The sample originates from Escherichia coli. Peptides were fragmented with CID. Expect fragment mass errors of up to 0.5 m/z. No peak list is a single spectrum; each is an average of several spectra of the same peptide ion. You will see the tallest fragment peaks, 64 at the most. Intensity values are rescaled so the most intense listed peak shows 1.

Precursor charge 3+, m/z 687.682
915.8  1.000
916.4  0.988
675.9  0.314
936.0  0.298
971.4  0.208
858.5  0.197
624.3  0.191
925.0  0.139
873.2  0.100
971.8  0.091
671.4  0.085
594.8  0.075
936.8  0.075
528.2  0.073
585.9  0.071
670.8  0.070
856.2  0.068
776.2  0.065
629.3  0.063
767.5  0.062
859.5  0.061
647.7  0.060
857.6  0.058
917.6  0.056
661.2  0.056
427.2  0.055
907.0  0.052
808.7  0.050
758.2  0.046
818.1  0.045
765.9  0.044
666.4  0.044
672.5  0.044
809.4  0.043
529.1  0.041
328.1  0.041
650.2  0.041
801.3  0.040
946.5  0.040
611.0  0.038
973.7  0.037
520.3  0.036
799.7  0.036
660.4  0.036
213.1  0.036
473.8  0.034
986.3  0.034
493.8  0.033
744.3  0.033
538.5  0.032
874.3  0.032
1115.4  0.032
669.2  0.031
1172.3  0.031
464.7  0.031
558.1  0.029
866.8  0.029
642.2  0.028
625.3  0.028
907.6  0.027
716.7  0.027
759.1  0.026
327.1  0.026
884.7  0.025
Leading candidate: VINDNFGIIEGLM[Oxidation]TTVHAT (confidence 0.99)
Modifications: oxidation on M13
Chemical formula: C90H145N23O30S
Theoretical neutral mass: 2060.0248 Da
Protein match: Glyceraldehyde-3-phosphate dehydrogenase A (gapA, P0A9B2)
Taxon: Escherichia coli
Matched peaks: 328.1: y3+; 427.2: y4+; 528.2: y5+; 629.3: y6+; 776.2: y7+; 946.5: y9+; 473.8: y9++; 594.8: y11++; 925.0: y17++; 213.1: b2+; 327.1: b3+; 873.2: b8+; 986.3: b9+; 1115.4: b10+; 936.0: b17++; 971.4: b18++; 915.8: y17-H2O++; 858.5: b16-H2O++; 874.3: b8+ iso1